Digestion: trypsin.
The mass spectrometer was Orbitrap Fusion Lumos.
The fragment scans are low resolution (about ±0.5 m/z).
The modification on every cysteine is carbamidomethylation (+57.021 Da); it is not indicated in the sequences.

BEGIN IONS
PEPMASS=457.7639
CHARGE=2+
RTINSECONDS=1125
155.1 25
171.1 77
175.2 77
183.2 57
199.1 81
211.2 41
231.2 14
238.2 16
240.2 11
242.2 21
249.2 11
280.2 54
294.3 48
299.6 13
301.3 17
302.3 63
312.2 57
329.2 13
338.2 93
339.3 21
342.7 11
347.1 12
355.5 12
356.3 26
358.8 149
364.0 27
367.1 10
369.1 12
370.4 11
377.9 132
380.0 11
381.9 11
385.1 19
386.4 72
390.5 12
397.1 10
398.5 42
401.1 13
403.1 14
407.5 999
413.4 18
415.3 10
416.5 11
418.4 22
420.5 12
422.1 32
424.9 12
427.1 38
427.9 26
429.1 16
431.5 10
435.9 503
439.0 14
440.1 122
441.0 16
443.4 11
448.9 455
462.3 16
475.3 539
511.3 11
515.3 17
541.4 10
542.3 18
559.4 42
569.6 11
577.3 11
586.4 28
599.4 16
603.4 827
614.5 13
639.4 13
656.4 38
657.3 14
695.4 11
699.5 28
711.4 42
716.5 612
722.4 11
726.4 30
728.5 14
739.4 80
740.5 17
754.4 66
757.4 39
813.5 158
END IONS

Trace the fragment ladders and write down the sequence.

Neutral precursor mass: 913.513 Da, from m/z 457.7639 at charge 2+.

y ions: C-terminus first, starting mass water plus a proton (19.018):
y1 175.2: +156.2 = R
y2 338.2: +163.0 = Y
y3 475.3: +137.1 = H
y4 603.4: +128.1 = K/Q
y5 716.5: +113.1 = L/I
y6 813.5: +97.0 = P
From the final y ion to the whole peptide (MH+): 101.0 = T

The b-ion series, read from the N-terminus, with a start of 1.007 (one proton):
b2 199.1: +198.1 = possibly P + T, or V + V
b3 312.2: +113.1 = L/I

Matched to TPIKHYR, 913.513 Da calc. The masses do not tell L from I or K from Q, so that choice is not read from the ladders.

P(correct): 99%
Ions assigned: 171.1 a2, 175.2 y1, 199.1 b2, 294.3 b3-H2O, 302.3 y4 2+, 312.2 b3, 338.2 y2, 358.8 y5 2+, 407.5 y6 2+, 448.9 precursor-H2O 2+, 475.3 y3, 559.4 b5-H2O, 586.4 y4-NH3, 603.4 y4, 699.5 y5-NH3, 716.5 y5, 813.5 y6